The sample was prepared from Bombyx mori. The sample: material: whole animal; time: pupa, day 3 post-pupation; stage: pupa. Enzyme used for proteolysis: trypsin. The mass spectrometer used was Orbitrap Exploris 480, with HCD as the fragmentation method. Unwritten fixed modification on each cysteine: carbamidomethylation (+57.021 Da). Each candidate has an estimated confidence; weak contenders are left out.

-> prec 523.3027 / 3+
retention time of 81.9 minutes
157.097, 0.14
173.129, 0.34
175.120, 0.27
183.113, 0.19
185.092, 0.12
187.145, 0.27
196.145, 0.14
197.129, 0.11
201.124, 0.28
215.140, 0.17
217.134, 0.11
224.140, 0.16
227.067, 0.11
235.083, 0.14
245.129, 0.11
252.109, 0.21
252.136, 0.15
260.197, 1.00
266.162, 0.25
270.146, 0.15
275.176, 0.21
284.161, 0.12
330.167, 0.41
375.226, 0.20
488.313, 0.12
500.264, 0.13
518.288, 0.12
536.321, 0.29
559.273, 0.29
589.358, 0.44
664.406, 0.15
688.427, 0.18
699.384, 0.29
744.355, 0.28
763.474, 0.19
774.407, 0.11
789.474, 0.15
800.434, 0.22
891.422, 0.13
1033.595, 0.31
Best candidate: (ac)-LNHKPFTVTIDIK (80%)
Precursor neutral mass: 1566.886 Da
Peak labels:
b2-H2O 252.14
y2 260.20
b2 270.15
TID internal 330.17
y3 375.23
y4 488.31
y5 589.36
y6 688.43
y7 789.47
y9 1033.60